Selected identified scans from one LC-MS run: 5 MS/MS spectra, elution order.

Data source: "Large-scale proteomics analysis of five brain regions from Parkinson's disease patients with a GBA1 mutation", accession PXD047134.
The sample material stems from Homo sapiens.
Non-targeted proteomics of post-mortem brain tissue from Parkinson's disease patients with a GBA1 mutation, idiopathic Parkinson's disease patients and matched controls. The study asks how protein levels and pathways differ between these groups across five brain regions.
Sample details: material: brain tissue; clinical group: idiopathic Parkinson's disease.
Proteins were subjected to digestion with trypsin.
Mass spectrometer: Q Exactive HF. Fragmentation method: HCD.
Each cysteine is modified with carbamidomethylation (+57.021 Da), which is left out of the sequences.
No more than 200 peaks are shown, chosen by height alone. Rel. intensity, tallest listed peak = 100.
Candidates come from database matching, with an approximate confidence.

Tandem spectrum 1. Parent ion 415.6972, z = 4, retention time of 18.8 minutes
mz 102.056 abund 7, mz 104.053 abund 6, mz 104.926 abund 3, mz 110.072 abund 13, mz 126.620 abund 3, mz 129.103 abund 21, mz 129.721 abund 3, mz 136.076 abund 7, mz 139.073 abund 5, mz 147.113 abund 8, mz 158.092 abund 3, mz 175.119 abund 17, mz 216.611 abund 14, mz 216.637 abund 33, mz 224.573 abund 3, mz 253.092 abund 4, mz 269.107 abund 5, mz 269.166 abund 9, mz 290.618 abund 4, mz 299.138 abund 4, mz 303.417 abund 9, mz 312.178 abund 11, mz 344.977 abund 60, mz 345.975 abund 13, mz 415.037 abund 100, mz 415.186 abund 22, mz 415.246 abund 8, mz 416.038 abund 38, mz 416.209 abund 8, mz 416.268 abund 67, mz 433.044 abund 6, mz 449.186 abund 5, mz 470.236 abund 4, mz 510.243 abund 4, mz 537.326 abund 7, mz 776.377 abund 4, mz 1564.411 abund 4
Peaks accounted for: 175.119 y1 +R; 312.178 y2 +H; 537.326 y4 +PK; 269.166 y4++; 470.236 y8++; 510.243 y13+++; 269.107 b2 +MH; 158.092 y1-NH3; 102.056 imm E; 104.053 imm M; 110.072 imm H
Interpretation: MHDSHLGSEEPKHR - strong, 90%
Modified residues: none
Measured neutral mass: 1658.760 Da
Order taken from the database: D3-L6, G7-E10, P11-K12

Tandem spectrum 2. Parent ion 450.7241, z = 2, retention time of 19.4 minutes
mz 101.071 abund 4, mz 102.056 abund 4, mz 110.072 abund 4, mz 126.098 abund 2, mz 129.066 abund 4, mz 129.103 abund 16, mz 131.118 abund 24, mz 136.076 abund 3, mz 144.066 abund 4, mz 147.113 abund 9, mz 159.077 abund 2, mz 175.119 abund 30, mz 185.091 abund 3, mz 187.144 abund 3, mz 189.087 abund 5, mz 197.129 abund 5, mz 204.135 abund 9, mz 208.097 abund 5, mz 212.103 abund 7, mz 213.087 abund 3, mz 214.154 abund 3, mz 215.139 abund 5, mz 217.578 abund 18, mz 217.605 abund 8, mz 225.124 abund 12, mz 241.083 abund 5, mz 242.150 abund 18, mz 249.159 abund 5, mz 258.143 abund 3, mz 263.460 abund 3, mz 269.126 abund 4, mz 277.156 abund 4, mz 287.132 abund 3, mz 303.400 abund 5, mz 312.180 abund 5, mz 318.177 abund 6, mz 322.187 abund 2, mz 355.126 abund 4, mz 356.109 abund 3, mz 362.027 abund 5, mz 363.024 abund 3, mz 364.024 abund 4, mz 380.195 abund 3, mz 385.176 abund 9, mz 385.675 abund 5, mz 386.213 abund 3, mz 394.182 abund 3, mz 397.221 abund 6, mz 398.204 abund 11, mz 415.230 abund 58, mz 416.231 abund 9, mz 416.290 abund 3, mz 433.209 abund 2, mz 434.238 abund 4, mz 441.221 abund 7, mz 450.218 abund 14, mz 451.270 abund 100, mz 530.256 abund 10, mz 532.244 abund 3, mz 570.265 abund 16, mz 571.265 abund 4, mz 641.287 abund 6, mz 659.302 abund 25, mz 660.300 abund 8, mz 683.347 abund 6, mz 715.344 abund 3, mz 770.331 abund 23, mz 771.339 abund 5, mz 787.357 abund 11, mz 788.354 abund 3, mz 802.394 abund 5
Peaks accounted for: 147.113 y1 +K; 204.135 y2 +G; 318.177 y3 +N; 415.230 y4 +P; 530.256 y5 +D; 659.302 y6 +E; 787.357 y7 +Q; 394.182 y7++; 242.150 b2 +IQ; 129.103 y1-H2O; 397.221 y4-H2O; 398.204 y4-NH3; 641.287 y6-H2O; 770.331 y7-NH3; 385.176 y7-H2O++; 225.124 b2-NH3; 214.154 a2; 185.091 int. DP-CO; 212.103 int. PN; 213.087 int. DP; 269.126 int. PNG; 101.071 imm Q; 102.056 imm E; 385.675 y7-H2O++ 13C; 416.231 y4 13C; 660.300 y6 13C; 771.339 y7-NH3 13C; 788.354 y7 13C
Interpretation: IQEDPNGK - very strong, 99%
Modified residues: none
Measured neutral mass: 899.434 Da
Order taken from the database: none

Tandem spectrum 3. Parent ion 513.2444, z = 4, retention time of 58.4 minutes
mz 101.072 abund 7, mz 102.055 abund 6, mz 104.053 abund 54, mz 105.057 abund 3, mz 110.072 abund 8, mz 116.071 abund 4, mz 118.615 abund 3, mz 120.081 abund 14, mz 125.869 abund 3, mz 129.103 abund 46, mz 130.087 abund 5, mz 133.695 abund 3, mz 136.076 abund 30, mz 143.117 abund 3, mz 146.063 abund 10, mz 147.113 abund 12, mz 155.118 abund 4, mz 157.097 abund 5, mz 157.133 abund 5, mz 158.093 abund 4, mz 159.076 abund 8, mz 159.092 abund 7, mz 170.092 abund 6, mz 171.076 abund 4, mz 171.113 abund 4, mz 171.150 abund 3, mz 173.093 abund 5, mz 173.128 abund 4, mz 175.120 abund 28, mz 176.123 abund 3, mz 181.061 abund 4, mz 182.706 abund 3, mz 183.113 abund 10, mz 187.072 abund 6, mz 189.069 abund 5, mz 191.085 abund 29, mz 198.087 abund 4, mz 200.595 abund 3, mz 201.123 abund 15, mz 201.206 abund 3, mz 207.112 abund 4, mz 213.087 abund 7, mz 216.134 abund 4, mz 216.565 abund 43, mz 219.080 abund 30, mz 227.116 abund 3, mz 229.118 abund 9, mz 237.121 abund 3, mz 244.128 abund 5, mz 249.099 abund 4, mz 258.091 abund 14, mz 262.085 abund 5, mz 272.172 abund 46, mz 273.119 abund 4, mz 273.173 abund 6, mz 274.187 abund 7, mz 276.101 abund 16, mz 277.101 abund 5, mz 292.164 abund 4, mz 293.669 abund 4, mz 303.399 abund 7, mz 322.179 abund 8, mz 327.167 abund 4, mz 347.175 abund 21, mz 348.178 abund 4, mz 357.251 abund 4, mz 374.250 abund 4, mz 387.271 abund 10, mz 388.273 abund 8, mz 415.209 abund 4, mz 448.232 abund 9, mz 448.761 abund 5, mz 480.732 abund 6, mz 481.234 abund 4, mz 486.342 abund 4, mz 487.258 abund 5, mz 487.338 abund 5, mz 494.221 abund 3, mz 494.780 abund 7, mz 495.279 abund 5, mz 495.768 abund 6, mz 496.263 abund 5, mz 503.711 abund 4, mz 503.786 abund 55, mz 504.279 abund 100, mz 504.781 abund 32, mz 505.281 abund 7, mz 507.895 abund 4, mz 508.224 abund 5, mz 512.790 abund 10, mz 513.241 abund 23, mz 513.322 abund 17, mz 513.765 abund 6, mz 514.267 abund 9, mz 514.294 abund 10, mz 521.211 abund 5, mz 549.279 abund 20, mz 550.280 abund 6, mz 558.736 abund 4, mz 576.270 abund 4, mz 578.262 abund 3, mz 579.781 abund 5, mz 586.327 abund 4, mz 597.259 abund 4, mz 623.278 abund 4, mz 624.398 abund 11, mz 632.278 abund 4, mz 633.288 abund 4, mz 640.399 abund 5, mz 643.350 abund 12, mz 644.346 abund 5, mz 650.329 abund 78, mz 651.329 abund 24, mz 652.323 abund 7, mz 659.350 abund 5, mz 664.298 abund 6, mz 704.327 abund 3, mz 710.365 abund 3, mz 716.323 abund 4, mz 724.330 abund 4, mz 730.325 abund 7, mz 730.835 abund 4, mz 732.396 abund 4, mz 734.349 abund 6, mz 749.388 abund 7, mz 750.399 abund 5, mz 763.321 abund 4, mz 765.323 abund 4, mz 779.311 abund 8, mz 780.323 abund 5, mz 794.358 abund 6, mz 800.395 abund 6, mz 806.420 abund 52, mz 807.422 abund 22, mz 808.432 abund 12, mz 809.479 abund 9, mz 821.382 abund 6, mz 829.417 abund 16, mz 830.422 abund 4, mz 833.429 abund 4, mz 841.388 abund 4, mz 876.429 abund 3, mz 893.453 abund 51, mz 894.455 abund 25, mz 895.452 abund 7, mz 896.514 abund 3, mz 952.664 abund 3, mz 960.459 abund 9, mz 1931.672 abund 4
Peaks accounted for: 175.120 y1 +R; 374.250 y3 +KA; 586.327 y5 +PD; 293.669 y5++; 643.350 y6 +G; 322.179 y6++; 829.417 y8 +GE; 415.209 y8++; 960.459 y9 +M; 480.732 y9++; 579.781 y11++ +PT; 730.325 y14++ +ADD; 229.118 b2 +LD; 158.093 y1-NH3; 201.123 a2; 513.241 precursor++++; 102.055 imm E; 104.053 imm M; 136.076 imm Y; 105.057 imm M 13C; 176.123 y1 13C; 481.234 y9++ 13C; 830.422 y8 13C
Interpretation: LDAYKADDPTMGEGPDKAR - very strong, 99%
Modified residues: none
Measured neutral mass: 2048.948 Da
Order taken from the database: L1-D2, A3-K5, A6-D8, P9-T10, G12-E13, P15-D16, K17-A18

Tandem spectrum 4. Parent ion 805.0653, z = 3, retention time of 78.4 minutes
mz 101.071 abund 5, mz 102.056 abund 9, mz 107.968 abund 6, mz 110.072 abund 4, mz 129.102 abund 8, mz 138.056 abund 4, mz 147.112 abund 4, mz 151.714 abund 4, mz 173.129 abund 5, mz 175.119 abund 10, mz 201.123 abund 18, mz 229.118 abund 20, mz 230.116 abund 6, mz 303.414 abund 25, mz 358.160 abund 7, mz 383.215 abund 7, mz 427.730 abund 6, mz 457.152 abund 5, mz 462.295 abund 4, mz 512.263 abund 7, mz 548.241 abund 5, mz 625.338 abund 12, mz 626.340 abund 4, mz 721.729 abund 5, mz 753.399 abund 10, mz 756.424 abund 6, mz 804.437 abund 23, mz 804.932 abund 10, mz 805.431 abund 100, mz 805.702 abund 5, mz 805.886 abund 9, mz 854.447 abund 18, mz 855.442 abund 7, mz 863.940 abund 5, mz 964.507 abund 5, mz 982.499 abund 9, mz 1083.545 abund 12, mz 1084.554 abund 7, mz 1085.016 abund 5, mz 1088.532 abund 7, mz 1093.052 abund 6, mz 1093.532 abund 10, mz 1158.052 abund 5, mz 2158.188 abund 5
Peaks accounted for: 175.119 y1 +R; 383.215 y3 +HA; 512.263 y4 +E; 625.338 y5 +L; 753.399 y6 +Q; 854.447 y7 +T; 427.730 y7++; 982.499 y8 +Q; 1083.545 y9 +T; 863.940 y15++; 1093.052 y19++; 229.118 b2 +VE; 358.160 b3 +E; 1088.532 b10; 964.507 y8-H2O; 201.123 a2; 101.071 imm Q; 102.056 imm E; 110.072 imm H; 626.340 y5 13C; 855.442 y7 13C; 1084.554 y9 13C
Interpretation: VEEESITKGDLETQTQLEHAR - very strong, 99%
Modified residues: none
Measured neutral mass: 2412.174 Da
Order taken from the database: V1-E2, E4-I6, T7-D10, L11-E12, H19-A20

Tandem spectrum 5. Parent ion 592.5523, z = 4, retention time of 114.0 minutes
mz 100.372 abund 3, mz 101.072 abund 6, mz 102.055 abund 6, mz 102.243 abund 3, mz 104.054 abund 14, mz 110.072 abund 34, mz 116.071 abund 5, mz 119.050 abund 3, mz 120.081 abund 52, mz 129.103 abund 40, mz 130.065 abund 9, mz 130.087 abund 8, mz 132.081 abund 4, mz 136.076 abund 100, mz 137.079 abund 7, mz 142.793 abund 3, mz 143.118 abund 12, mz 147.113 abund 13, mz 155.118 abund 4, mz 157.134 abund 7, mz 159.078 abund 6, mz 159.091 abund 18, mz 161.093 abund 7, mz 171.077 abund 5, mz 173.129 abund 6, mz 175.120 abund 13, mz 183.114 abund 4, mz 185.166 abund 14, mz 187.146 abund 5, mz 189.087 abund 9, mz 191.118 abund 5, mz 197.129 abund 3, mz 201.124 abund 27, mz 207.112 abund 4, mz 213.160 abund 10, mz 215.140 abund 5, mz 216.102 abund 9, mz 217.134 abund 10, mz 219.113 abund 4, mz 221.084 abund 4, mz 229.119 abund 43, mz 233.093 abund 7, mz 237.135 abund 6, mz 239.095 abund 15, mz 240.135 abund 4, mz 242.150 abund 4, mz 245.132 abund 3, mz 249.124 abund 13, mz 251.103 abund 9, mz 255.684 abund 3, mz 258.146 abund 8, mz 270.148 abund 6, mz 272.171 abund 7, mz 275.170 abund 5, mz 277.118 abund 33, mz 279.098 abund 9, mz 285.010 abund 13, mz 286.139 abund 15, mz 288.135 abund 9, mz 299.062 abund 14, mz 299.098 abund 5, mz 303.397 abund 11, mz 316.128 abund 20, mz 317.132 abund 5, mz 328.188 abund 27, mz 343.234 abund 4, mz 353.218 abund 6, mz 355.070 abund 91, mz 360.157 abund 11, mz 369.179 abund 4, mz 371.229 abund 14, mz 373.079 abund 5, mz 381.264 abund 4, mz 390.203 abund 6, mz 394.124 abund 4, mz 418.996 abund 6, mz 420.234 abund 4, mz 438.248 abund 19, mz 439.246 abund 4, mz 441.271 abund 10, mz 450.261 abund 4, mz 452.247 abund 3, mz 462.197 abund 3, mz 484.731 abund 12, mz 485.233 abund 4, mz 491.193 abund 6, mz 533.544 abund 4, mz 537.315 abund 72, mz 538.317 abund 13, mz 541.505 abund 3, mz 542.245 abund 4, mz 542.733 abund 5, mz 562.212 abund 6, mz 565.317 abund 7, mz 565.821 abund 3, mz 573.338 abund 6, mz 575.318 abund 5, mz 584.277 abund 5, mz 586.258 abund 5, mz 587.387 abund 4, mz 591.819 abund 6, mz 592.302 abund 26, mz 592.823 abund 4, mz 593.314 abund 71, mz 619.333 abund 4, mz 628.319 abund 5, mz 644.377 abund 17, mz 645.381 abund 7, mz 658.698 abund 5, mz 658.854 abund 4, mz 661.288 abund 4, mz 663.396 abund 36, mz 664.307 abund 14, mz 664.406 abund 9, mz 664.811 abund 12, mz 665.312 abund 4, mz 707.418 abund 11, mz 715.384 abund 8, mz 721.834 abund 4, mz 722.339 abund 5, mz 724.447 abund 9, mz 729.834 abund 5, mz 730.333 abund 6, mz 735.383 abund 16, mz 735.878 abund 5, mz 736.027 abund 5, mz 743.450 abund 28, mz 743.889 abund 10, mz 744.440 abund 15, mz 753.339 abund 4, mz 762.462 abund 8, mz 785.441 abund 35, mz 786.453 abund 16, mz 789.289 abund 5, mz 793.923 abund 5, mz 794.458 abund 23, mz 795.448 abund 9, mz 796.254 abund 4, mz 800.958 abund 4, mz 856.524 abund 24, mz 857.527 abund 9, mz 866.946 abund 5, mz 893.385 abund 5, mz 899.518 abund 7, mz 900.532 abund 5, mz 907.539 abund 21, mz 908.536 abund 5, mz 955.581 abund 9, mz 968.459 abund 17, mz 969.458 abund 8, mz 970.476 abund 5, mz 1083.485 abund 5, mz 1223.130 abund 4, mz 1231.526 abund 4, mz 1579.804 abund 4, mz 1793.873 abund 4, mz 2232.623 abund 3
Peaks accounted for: 147.113 y1 +K; 438.248 y4 +PGH; 663.396 y6 +PK; 762.462 y7 +V; 899.518 y8 +H; 450.261 y8++; 565.317 y10++ +MV; 866.946 y15++; 658.698 y17+++ +LK; 735.383 y19+++ +DD; 279.098 b2 +YD; 394.124 b3 +D; 893.385 b7; 129.103 y1-H2O; 130.087 y1-NH3; 420.234 y4-H2O; 793.923 y14-NH3++; 251.103 a2; 353.218 int. LKE-H2O; 371.229 int. LKE; 102.055 imm E; 104.054 imm M; 110.072 imm H; 136.076 imm Y; 137.079 imm Y 13C; 565.821 y10++ 13C
Interpretation: YDDLKEEMTLMVHVPKPGHK - very strong, 99%
Modified residues: none
Measured neutral mass: 2366.180 Da
Order taken from the database: L4-K5, M8-L10, M11-V12, P15-K16, P17-H19
Probable second peptide in the scan: DLVIVAANLQK, charge 2, m/z 592.36; its peaks: 229.119 b2; 275.170 y2; 328.188 b3; 441.271 b4; 573.338 y5; 644.377 y6; 856.524 y8